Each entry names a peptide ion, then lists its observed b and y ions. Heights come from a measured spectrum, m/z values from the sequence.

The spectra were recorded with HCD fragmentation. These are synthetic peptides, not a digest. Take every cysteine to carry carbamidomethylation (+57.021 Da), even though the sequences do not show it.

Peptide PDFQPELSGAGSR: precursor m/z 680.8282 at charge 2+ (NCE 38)
175.119 8 y1+
213.087 79 b2+
262.151 1 y2+
319.172 3 y3+
360.155 30 b3+
390.210 1 y4+
437.225 3 y9++
447.231 6 y5+
488.214 8 b4+
534.263 11 y6+
647.347 17 y7+
776.390 8 y8+
873.442 100 y9+
971.447 1 b9+
1001.501 7 y10+
1148.569 7 y11+
1263.596 6 y12+

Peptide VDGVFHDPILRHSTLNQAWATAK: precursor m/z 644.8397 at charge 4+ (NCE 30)
147.113 22 y1+
215.103 32 b2+
218.150 18 y2+
272.124 34 b3+
288.661 6 y5++
319.198 33 y3+
371.193 9 b4+
390.235 45 y4+
518.261 4 b5+
525.607 5 b14+++
563.302 4 b15+++
576.314 100 y5+
601.316 23 b16+++
603.004 12 y16+++
641.346 11 y17+++
644.003 25 b17+++
647.351 82 y6+
687.033 13 y18+++
693.867 7 b12++
736.055 23 y19+++
737.383 13 b13++
742.392 58 y13++
770.347 25 b7+
775.410 23 y7+
787.907 26 b14++
788.085 37 y21+++
798.934 6 y14++
826.428 51 y22+++
844.449 21 b15++
889.453 22 y8+
901.471 38 b16++
904.002 30 y16++
961.516 14 y17++

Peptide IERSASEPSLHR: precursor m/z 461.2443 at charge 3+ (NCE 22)
156.593 1 y2++
175.119 5 y1+
213.135 1 y3++
243.134 1 b2+
305.177 100 y5++
312.178 7 y2+
322.672 3 b6++
369.698 1 y6++
387.193 17 b7++
425.262 8 y3+
435.719 5 b8++
479.235 5 b9++
512.294 16 y4+
557.304 6 b5+
570.299 3 y10++
604.307 1 b11++
609.347 52 y5+
634.821 15 y11++
644.336 10 b6+
773.379 56 b7+
957.464 1 b9+

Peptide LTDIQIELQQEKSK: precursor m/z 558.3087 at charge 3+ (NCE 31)
147.113 20 y1+
215.139 46 b2+
234.145 26 y2+
330.166 34 b3+
362.240 21 y3+
430.745 3 y7++
491.282 15 y4+
495.267 6 y8++
551.809 17 y9++
571.309 18 b5+
615.838 44 y10++
619.341 21 y5+
672.380 44 y11++
729.894 100 y12++
747.400 32 y6+
780.417 94 y13++
860.484 56 y7+
989.526 90 y8+
1102.610 60 y9+
1230.669 17 y10+

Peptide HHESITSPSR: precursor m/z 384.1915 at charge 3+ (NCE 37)
138.066 4 b2++
175.119 46 y1+
180.106 22 y3++
202.587 7 b3++
223.622 1 y4++
246.104 19 b4++
262.151 27 y2+
275.125 100 b2+
353.169 1 b6++
359.204 79 y3+
404.168 15 b3+
446.236 56 y4+
491.200 31 b4+
547.283 53 y5+
604.284 4 b5+
660.367 1 y6+
747.400 1 y7+

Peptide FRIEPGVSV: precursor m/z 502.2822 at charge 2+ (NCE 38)
118.086 47 y1+
205.118 100 y2+
304.177 13 b2+
400.227 9 b7++
417.261 4 b3+
458.261 6 y5+
546.303 46 b4+
700.378 95 b6+
700.388 95 y7+
799.446 21 b7+
886.478 4 b8+

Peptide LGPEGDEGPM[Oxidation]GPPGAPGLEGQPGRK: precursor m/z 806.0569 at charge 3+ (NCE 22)
147.113 3 y1+
171.113 6 b2+
268.166 5 b3+
321.688 5 y6++
397.208 28 b4+
454.230 4 b5+
457.288 26 y4+
471.262 3 y9++
519.788 100 y10++
555.307 7 y11++
569.257 14 b6+
583.817 2 y12++
632.344 6 y13++
642.368 15 y6+
680.870 26 y14++
698.299 11 b7+
709.381 22 y15++
755.321 8 b8+
771.411 13 y7+
831.425 15 y17++
859.936 24 y18++
924.457 11 y19++
941.516 4 y9+
981.971 4 y20++
999.409 10 b10+
1010.481 18 y21++
1038.569 43 y10+
1056.430 12 b11+
1075.003 4 y22++
1123.529 3 y23++
1152.040 4 y24++
1263.680 4 y13+
1378.594 18 b15+

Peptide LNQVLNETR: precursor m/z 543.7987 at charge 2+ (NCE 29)
175.119 19 y1+
228.134 40 b2+
276.167 13 y2+
356.193 40 b3+
405.209 8 y3+
430.235 9 y7++
455.261 16 b4+
487.257 10 y8++
519.252 47 y4+
632.336 100 y5+
731.405 55 y6+
859.463 45 y7+
973.506 7 y8+

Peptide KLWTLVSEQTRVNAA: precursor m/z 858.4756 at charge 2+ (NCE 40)
161.092 4 y2+
242.186 22 b2+
428.266 18 b3+
529.313 11 b4+
530.305 11 y5+
631.352 16 y6+
642.397 10 b5+
759.411 42 y7+
888.453 18 y8+
975.485 100 y9+
1074.554 77 y10+
1187.638 47 y11+
1288.686 46 y12+
1474.765 16 y13+

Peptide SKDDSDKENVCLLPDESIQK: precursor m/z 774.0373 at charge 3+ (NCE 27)
147.113 6 y1+
216.134 9 b2+
275.171 5 y2+
408.709 17 y7++
475.287 5 y4+
559.752 12 b10++
604.330 6 y5+
639.767 15 b11++
648.247 5 b6+
696.309 42 b12++
752.851 39 b13++
816.410 100 y7+
929.494 21 y8+
995.475 4 y17++
1042.578 9 y9+
1052.989 16 y18++
1087.500 5 b19++
1118.496 8 b10+
1202.609 6 y10+

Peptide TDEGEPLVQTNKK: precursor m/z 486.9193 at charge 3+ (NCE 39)
147.113 32 y1+
217.082 100 b2+
275.208 17 y2+
346.124 11 b3+
389.251 13 y3+
403.146 12 b4+
415.758 4 y7++
464.285 81 y8++
490.298 52 y4+
532.189 19 b5+
557.317 6 y10++
618.357 60 y5+
629.241 6 b6+
717.425 71 y6+
742.325 4 b7+
830.509 25 y7+
927.562 55 y8+

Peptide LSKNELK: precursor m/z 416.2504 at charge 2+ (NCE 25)
147.113 34 y1+
201.123 20 b2+
260.197 42 y2+
286.656 1 b5++
316.192 21 y5++
343.198 1 b6++
359.708 61 y6++
389.239 3 y3+
443.261 3 b4+
503.282 29 y4+
572.304 30 b5+
631.377 51 y5+
685.388 12 b6+
718.409 100 y6+